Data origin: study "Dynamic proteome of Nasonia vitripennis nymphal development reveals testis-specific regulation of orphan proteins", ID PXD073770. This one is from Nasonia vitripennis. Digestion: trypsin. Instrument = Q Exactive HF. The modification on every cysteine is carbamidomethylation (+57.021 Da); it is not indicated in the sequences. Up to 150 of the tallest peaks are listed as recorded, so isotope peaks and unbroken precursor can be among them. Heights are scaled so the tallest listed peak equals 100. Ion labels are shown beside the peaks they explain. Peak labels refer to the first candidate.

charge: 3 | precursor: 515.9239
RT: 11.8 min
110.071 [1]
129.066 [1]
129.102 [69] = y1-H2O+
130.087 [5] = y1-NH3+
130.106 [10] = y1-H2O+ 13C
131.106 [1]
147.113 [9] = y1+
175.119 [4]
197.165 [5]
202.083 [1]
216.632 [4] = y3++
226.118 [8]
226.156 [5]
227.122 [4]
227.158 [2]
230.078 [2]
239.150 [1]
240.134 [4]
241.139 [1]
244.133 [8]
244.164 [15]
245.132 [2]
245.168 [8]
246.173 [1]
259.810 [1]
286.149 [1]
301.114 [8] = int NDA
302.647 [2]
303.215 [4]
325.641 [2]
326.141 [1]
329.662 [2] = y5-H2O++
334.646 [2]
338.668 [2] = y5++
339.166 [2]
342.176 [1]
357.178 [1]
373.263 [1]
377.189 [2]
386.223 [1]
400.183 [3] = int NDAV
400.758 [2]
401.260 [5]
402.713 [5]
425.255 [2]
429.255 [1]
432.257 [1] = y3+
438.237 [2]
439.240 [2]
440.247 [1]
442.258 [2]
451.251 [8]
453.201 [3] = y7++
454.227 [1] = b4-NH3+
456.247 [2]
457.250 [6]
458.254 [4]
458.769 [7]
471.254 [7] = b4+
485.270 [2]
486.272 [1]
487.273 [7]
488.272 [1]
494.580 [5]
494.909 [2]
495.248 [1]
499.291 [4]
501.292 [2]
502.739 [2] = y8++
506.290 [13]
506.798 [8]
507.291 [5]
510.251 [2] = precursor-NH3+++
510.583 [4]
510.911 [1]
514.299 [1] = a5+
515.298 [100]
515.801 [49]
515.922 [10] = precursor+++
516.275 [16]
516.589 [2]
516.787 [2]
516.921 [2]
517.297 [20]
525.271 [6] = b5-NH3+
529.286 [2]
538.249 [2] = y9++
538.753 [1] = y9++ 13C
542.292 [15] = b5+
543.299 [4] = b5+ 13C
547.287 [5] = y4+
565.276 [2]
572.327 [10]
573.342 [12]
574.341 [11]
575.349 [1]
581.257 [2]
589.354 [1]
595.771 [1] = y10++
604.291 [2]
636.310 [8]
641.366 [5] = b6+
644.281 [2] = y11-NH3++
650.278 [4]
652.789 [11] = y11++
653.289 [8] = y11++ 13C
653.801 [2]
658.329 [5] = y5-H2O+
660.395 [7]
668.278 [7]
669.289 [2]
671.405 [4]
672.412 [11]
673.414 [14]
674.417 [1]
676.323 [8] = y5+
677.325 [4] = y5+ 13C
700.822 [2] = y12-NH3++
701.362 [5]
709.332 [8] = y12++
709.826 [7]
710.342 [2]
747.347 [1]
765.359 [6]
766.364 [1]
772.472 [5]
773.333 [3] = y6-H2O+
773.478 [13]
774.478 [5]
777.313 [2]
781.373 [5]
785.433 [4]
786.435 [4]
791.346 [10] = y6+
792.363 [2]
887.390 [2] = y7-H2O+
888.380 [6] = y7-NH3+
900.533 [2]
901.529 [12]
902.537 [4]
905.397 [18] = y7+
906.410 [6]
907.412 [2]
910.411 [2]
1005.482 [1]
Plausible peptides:
  KINDAVNDEDREK [0.99]
Mods: none; Theoretical neutral mass: 1544.7431 Da; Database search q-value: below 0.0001; Neutral mass: 1544.750 Da
Probably mixed in: YRGM(+15.99)GSIEAM(+15.99)DRK, 3+, precursor 515.91. Ions: y2+ 303.215, y4+ 565.276, y5+ 636.310, b6+ 668.278, y6+ 765.359, b7+ 781.373, b8+ 910.411